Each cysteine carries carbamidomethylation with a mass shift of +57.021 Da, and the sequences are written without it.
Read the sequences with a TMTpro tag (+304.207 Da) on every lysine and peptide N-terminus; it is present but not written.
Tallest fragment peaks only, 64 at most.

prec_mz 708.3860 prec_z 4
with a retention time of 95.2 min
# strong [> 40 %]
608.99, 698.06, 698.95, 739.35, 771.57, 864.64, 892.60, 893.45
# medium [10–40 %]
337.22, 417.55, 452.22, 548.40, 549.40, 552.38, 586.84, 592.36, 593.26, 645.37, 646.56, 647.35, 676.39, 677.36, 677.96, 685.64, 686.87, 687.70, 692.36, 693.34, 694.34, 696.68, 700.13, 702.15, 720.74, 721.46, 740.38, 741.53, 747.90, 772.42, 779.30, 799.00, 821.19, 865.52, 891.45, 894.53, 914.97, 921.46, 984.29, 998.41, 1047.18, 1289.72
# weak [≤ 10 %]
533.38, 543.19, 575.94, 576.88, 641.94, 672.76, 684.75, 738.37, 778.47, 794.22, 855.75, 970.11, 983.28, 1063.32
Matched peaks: 552.38: y2, 720.74: y11(2+), 771.57: y12(2+), 821.19: y13(2+), 864.64: y14(2+), 921.46: y15(2+), 998.41: y17(2+), 698.06: y18(3+), 893.45: b6, 1289.72: b10, 914.97: b15(2+), 685.64: b17(3+), 1063.32: b18(2+), 794.22: b21(3+), 686.87: b11-H2O(2+), 799.00: b13-H2O(2+), 592.36: b3 or y3-NH3, 739.35: b4 or b12(2+), 894.53: b6 iso1
Peptide call: ASEFPGPLSVTSHGRPEAPGTK, near certain, 99%
Modifications: only the fixed ones
Chemical formula: C113[13C]14H202N30[15N]4O38
Theoretical neutral mass: 2829.5270 Da
Precursor error: -4.3 ppm
Matched intensity: 44%
Backbone bonds with an ion: 13 of 21
From protein: Protein FAM171A1 (FAM171A1, Q5VUB5)
Residues: 370-391
Measured neutral mass: 2829.515 Da
Stretches of unproven order: A1-F4, S12-R15, P16-E17, P19-G20

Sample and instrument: The sample was sourced from Homo sapiens. Sample conditions: strain: HEK293A; material: cells; extract: streptavidin pulldown of biotinylated proteins; multiplexed conditions: Galphaq(Q209L)-TurboID, Galphaq(wild type)-TurboID, TurboID-CaaX control. enzyme=trypsin. Measured on Orbitrap Fusion (CID). Fragment masses are of low resolution, good to about 0.5 m/z.